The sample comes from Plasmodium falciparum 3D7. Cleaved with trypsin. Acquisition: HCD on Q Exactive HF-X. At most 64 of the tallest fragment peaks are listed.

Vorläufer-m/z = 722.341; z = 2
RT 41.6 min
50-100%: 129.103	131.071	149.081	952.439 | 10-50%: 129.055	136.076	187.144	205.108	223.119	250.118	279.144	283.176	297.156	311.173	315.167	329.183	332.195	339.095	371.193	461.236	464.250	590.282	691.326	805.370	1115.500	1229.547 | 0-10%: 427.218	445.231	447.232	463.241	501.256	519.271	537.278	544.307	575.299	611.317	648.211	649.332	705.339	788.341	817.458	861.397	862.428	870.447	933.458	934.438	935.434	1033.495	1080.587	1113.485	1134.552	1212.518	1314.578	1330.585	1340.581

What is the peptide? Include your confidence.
{"LTNYFNTEEGQK": "secure"}

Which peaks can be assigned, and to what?
y8 (952.439) | y1-H2O (129.103) | y7 (805.370) | a2 (187.144) | immonium Y (136.076) | y9 (1115.500) | y10 (1229.547) | b3-H2O (311.173) | y3 (332.195) | b3 (329.183) | y6 (691.326) | y3-NH3 (315.167) | y4 (461.236) | y5 (590.282) | y11 (1330.585) | y7-NH3 (788.341) | y10-NH3 (1212.518)

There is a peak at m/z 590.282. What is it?
The peak at m/z 590.282 is y5: the last 5 residues (EEGQK), charge 1+.

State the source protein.
Lysine decarboxylase-like protein, putative (PF3D7_0413700, Q8I1V0), residues 137 to 148.

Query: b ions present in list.
b3.